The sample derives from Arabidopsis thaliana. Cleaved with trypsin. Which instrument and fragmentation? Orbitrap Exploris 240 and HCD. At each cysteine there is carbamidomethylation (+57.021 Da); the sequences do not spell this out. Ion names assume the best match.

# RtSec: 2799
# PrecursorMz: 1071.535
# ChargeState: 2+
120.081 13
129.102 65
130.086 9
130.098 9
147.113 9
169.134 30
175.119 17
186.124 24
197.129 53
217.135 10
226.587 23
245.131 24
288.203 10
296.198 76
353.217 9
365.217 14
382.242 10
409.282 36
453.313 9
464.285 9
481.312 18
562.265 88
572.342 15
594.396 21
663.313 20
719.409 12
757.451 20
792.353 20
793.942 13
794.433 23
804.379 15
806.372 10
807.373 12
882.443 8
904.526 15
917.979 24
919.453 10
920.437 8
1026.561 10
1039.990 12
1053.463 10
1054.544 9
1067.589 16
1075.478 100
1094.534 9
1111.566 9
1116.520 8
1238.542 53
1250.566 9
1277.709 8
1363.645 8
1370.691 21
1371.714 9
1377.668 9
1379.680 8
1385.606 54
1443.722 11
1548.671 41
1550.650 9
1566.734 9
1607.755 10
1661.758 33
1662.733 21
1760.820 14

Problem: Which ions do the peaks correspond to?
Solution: [(147.113, "y1"), (562.265, "y5"), (663.313, "y6"), (792.353, "y7"), (1075.478, "y10"), (1238.542, "y11"), (1385.606, "y12"), (1548.671, "y13"), (1661.758, "y14"), (1760.820, "y15"), (186.124, "b2"), (382.242, "b4"), (481.312, "b5"), (594.396, "b6"), (757.451, "b7"), (904.526, "b8"), (1067.589, "b9"), (129.102, "y1-H2O"), (130.086, "y1-NH3"), (365.217, "b4-NH3"), (464.285, "b5-NH3"), (169.134, "internal PV-CO"), (197.129, "internal PV"), (296.198, "internal PVV"), (409.282, "internal PVVL"), (572.342, "internal PVVLY"), (719.409, "internal PVVLYF"), (120.081, "imm. F")]

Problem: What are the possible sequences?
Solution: GKPVVLYFYPADETPGCTK
Conf.: high
Competing matches: -

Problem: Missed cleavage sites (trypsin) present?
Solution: There are none.

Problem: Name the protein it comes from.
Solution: Peroxiredoxin Q, chloroplastic (PRXQ, Q9LU86), residues 95 to 113; the same sequence is also encoded elsewhere (other genes: 2).